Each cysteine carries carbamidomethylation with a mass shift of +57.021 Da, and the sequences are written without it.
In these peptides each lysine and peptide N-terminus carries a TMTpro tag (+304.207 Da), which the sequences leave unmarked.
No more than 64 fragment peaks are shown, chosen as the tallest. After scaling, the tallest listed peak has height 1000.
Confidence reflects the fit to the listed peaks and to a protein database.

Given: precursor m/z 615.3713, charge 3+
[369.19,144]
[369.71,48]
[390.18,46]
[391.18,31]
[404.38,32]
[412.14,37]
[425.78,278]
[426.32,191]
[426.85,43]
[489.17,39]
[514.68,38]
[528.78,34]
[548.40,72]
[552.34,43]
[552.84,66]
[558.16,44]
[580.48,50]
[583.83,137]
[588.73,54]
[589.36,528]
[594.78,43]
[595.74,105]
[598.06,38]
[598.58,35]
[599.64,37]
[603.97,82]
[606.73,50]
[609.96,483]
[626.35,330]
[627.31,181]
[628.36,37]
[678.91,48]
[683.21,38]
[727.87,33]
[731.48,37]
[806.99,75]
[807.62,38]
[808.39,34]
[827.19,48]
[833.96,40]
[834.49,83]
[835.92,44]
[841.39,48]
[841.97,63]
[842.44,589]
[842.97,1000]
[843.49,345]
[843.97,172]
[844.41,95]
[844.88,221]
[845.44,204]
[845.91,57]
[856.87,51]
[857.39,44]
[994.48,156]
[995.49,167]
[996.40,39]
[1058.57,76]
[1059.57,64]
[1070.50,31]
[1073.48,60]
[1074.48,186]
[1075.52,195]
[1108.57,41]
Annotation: 369.19 b1^2; 390.18 y4; 425.78 b2^2; 609.96 b6^2; 626.35 y6; 994.48 y10
Peptide call: KLPGVDHVAGSR
Reliability: 0.99
Other possibilities: n/a
Modified residues: only the fixed ones; Calculated monoisotopic mass: 1843.0925 Da; Explained intensity: 18%; Cleavages seen: 4 of 11; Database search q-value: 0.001; From protein: Putative ABC transporter integral membrane protein (KY5_0645, A0A291Q2B4); Species: Streptomyces formicae; Order not shown by the fragments: P3-D6, H7-V8, A9-R12

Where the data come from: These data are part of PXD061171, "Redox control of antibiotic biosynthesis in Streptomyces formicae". Species: Streptomyces formicae. Sample conditions: material: whole-cell biomass; medium: SFM agar; time: 5 days growth. Proteins were proteolysed with trypsin. The instrument was Orbitrap Eclipse, and the fragmentation method was CID. Fragments were measured at unit resolution, so match them within 0.5 m/z.